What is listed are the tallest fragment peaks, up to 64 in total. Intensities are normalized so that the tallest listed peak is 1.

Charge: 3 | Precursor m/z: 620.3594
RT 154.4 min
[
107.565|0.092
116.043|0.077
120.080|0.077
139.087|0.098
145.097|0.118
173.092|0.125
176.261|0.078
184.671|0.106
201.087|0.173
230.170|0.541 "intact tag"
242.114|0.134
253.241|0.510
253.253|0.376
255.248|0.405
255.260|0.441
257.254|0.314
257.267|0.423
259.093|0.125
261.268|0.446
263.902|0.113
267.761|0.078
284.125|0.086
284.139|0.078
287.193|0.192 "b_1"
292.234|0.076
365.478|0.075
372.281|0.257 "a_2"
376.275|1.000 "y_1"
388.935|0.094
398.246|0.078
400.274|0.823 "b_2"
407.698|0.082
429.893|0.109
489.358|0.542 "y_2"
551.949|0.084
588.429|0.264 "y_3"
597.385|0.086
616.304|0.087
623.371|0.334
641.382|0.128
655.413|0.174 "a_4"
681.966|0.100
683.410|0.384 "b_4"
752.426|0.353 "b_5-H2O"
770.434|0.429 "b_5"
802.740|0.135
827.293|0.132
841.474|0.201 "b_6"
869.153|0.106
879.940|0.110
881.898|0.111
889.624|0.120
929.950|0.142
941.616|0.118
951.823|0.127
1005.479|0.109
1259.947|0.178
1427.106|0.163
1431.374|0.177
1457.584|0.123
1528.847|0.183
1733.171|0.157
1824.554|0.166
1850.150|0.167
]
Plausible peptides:
1. [+229.1629]-GLPWSATAEEVLK[+229.1629] (99%)
Molecular formula: C80[13C]8H141N17[15N]2O24; Mass error: -2.3 ppm; Matched intensity: 38%; Bonds covered: 8 of 12; Protein match: Heterogeneous nuclear ribonucleoprotein F/H (MGAL_10B079349, A0A8B6DV60); Neutral mass: 1858.056 Da

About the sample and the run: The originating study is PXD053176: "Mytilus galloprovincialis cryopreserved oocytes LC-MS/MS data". The specimen is from Mytilus galloprovincialis. Sample conditions: material: oocytes; multiplexed conditions: seawater control, DMSO 1.5 M, ethylene glycol 1.5 M, each cryoprotectant with flash freezing or monitored slow freezing; fraction: 5. Protease for the digest: trypsin. Data acquired on LTQ Orbitrap Elite.